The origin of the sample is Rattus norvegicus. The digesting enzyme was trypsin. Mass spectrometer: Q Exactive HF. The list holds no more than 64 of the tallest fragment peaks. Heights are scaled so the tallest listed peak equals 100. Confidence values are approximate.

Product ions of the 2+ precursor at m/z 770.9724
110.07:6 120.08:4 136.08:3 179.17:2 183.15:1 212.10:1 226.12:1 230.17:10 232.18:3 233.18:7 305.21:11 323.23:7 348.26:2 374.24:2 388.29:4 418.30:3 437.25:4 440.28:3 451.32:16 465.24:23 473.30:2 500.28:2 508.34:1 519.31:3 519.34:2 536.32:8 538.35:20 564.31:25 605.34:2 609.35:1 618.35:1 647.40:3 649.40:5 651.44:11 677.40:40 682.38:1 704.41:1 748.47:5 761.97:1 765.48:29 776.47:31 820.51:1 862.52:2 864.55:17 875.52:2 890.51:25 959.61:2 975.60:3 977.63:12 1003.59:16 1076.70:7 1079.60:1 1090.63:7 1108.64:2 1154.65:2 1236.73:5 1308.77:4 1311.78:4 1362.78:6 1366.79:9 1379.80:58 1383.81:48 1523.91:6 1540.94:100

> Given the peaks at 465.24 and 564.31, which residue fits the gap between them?
Spacing 99.07 -> valine (V), residue mass 99.07.

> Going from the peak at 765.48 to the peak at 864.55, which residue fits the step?
The difference is 99.07, which corresponds to valine (V), residue mass 99.07.

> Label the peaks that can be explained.
m/z 451.32: y1+ +K[+304.2071]
m/z 538.35: y2+ +S
m/z 651.44: y3+ +L
m/z 765.48: y4+ +N
m/z 864.55: y5+ +V
m/z 977.63: y6+ +L
m/z 1076.70: y7+ +V
m/z 465.24: b1+ +[+304.2071]-C[+57.0215]
m/z 564.31: b2+ +V
m/z 677.40: b3+ +L
m/z 776.47: b4+ +V
m/z 890.51: b5+ +N
m/z 1003.59: b6+ +L
m/z 1090.63: b7+ +S
m/z 374.24: y4-H2O++
m/z 437.25: a1+
m/z 536.32: a2+
m/z 649.40: a3+
m/z 748.47: a4+
m/z 862.52: a5+
m/z 975.60: a6+
m/z 761.97: precursor-H2O++
m/z 1540.94: precursor+
m/z 440.28: internal LVNL
m/z 305.21: tag ion

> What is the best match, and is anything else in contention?
* [+304.2071]-C[+57.0215]VLVNLSK[+304.2071] (99%)

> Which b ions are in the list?
b1, b2, b3, b4, b5, b6 and b7.